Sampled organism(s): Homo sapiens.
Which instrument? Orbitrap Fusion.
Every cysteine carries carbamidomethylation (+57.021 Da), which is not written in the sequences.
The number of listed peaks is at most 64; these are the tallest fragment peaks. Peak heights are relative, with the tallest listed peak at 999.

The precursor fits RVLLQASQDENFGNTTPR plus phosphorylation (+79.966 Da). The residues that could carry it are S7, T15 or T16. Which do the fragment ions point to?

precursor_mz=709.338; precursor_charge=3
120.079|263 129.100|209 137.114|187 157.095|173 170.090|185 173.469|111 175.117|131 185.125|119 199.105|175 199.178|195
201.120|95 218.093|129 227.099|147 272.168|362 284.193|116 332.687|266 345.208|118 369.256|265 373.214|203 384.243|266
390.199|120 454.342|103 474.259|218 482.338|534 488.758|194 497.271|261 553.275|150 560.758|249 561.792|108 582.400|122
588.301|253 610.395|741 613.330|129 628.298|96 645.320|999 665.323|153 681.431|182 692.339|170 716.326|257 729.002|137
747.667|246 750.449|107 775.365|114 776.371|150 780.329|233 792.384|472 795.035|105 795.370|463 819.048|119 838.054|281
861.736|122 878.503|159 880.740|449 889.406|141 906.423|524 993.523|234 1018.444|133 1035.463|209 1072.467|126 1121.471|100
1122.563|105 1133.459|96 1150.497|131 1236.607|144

The modification lies on S7, hence RVLLQAS(ph)QDENFGNTTPR. Localization to S7 is in line with y6 at 645.320, y7 at 792.384 and y8 at 906.423; localization to T15 is not. The observation of y6 at 645.320, y7 at 792.384 and y8 at 906.423 is consistent with S7 and inconsistent with T16.

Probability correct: 99%
Fragment assignments: 175.117 y1 | 272.168 y2 | 373.214 y3 | 474.259 y4 | 588.301 y5 | 645.320 y6 | 792.384 y7 | 906.423 y8 | 1035.463 y9 | 1150.497 y10 | 369.256 b3 | 482.338 b4 | 610.395 b5 | 681.431 b6 | 628.298 y6-17 | 775.365 y7-17 | 889.406 y8-17 | 1018.444 y9-17 | 1133.459 y10-17 | 120.079 b2-17^2+ | 750.449 b7-98 | 878.503 b8-98 | 497.271 b9-98^2+ | 561.792 b10-98^2+ | 1236.607 b11-98 | 692.339 b12-98^2+ | 454.342 a4 | 582.400 a5 | 199.105 int TP